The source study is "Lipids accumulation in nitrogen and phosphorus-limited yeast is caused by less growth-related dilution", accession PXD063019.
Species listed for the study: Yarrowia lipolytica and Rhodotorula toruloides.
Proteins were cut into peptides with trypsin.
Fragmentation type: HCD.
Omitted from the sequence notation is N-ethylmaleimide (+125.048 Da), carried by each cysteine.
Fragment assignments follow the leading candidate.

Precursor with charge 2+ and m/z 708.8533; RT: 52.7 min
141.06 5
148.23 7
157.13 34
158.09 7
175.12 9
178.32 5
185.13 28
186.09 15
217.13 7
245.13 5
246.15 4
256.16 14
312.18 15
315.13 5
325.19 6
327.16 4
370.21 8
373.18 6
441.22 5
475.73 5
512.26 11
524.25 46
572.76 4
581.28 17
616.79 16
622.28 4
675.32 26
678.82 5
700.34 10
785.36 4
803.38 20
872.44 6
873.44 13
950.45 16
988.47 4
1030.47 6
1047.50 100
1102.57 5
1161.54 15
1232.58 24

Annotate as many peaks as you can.
y1 +R	175.12
y2 +H	312.18
y3 +E	441.22
y4 +A	512.26
y5 +Y	675.32
y6 +Q	803.38
y7 +F	950.45
y7++	475.73
y8 +P	1047.50
y8++	524.25
y9 +N	1161.54
y9++	581.28
y10 +A	1232.58
y10++	616.79
b2 +AI	185.13
b3 +A	256.16
b4 +N	370.21
y1-NH3	158.09
y6-H2O	785.36
y8-NH3	1030.47
y9-NH3++	572.76
a2	157.13
precursor-NH3++	700.34
internal AN	186.09
internal PF-CO	217.13
internal PF	245.13
internal PFQ	373.18

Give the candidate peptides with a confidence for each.
  AIANPFQYAEHR: 0.99